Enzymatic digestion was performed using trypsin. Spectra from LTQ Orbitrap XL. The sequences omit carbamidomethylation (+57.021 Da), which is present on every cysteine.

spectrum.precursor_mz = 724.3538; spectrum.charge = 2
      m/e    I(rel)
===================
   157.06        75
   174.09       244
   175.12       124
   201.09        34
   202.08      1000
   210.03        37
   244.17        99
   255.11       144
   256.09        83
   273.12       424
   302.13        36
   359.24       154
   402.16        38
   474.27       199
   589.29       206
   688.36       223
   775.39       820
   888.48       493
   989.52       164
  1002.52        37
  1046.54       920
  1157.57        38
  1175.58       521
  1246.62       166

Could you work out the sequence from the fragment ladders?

Precursor neutral mass is 1446.693 Da (m/z 724.3538, charge state 2+).

y ions in order from the C-terminus, measured from water plus a proton (19.018):
y1 175.12: +156.10 = R
y3 359.24: +184.12 = perhaps A + L/I (order unknown)
y4 474.27: +115.03 = D
y5 589.29: +115.02 = D
y6 688.36: +99.07 = V
y7 775.39: +87.03 = S
y8 888.48: +113.09 = L/I
y9 989.52: +101.04 = T
y10 1046.54: +57.02 = G
y11 1175.58: +129.04 = E
y12 1246.62: +71.04 = A
Remainder from the last y ion to MH+: 201.08 = perhaps N + S (order unknown)

b series (read from the N-terminus; start 1.007, a proton):
b2 202.08: +201.07 = perhaps N + S (order unknown)
b3 273.12: +71.04 = A
b4 402.16: +129.04 = E

These steps get as far as [gap 201.07]AEGTLSVDD[gap 184.12]R, leaving the gaps open. Read L as L or I.

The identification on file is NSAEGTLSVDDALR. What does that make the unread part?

The gap of 201.07 is NS, calculated 201.075.
The gap of 184.12 is AL, calculated 184.121.
Peptide mass: 1446.695 Da (calculated).

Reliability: 0.99
Fragment assignments:
mz,ion
202.08,b2
1046.54,y10
775.39,y7
1175.58,y11
888.48,y8
273.12,b3
174.09,a2
688.36,y6
589.29,y5
474.27,y4
1246.62,y12
989.52,y9
359.24,y3
255.11,b3-H2O
175.12,y1
256.09,b3-NH3
402.16,b4
1157.57,y11-H2O
302.13,int. SVD
201.09,int. AE